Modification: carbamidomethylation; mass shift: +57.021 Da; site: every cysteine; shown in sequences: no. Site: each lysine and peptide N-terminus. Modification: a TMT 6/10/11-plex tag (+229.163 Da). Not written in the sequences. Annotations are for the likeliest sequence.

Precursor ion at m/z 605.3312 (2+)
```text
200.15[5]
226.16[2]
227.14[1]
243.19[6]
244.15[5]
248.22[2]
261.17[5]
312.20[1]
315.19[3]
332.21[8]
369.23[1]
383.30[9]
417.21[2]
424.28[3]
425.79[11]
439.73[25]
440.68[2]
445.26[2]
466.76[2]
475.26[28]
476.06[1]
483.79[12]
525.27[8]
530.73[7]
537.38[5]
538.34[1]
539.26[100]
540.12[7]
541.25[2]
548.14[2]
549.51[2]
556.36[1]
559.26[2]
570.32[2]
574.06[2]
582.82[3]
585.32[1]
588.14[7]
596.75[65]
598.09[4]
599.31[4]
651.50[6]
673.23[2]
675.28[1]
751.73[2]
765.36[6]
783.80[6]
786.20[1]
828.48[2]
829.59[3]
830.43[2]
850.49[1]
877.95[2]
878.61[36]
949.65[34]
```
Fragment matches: {"y(2)": 261.17, "y(3)": 332.21, "b(2)": 424.28, "b(3)": 537.38, "b(4)": 651.50, "b(5)": 765.36, "b(5) 2+": 383.30, "b(6)": 878.61, "b(6) 2+": 439.73, "b(7)": 949.65, "b(7) 2+": 475.26, "b(8) 2+": 539.26, "y(2)-H2O": 243.19, "y(3)-NH3": 315.19, "precursor-H2O 2+": 596.75, "b(3) 13C": 538.34}
Matches: {"GHLNNIAQN": "99%"}
Modified residues: only the fixed ones; Monoisotopic mass: 1208.6465 Da; Precursor neutral mass: 1208.648 Da; Peptide ends: one end was not made by the enzyme; Residues the ladder does not order: G1-H2

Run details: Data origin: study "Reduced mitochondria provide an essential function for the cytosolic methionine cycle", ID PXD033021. Sample source (organism): Paratrimastix pyriformis. The sample: material: cells; tmt channels: differential centrifugation subcellular fractions (LOPIT). Proteins were digested with trypsin. Acquisition: CID on Orbitrap Fusion. Fragment m/z values are accurate only to about 0.5.